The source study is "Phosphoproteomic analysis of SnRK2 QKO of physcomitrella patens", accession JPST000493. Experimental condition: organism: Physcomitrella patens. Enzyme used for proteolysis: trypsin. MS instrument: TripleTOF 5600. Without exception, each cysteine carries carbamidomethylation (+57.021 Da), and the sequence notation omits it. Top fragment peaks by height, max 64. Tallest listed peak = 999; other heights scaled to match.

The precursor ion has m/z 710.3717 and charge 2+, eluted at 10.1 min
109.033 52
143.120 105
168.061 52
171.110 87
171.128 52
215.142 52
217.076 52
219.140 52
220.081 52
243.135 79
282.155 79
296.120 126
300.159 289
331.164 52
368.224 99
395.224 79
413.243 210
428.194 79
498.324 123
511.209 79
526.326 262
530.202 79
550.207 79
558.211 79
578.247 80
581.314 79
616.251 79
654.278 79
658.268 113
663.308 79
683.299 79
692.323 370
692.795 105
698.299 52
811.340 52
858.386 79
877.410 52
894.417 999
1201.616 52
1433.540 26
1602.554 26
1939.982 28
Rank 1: GLELIPSENFTSL (prob. 0.85)
Chemical formula: C64H102N14O22 | Mass error: -0.3 ppm | Observed mass: 1418.729 Da
Fragment matches: a2 at 143.120 | b2 at 171.110 | LE-CO internal at 215.142 | LE internal at 243.135 | b3 at 300.159 | b4-H2O at 395.224 | b4 at 413.243 | b5 at 526.326 | y6-H2O at 692.323 | y8-NH3 at 877.410 | y8 at 894.417 | b11 at 1201.616